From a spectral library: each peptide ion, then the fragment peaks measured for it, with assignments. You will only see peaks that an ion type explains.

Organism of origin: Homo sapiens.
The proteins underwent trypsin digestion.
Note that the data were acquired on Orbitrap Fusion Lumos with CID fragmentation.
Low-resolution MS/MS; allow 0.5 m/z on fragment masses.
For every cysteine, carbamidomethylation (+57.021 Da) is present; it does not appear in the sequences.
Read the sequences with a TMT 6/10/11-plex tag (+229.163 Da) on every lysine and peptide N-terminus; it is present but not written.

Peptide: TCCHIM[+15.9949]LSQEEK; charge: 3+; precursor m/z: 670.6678
- 376.3;206 y1
- 394.9;364 b4^2
- 451.5;384 b5^2
- 505.4;328 y2
- 506.4;123 y2 isotope
- 525.1;999 b6^2
- 581.7;650 b7^2
- 612.1;116 y8^2
- 615.8;113 b8-H2O^2
- 625.1;337 b8^2
- 634.4;415 y3
- 635.4;202 y3 isotope
- 753.7;318 b10^2
- 762.5;222 y4
- 788.4;273 b4
- 789.4;151 b4 isotope
- 849.5;381 y5
- 850.5;240 y5 isotope
- 901.5;105 b5
- 962.6;183 y6
- 963.6;137 y6 isotope
- 1109.7;109 y7
How sure: 0.99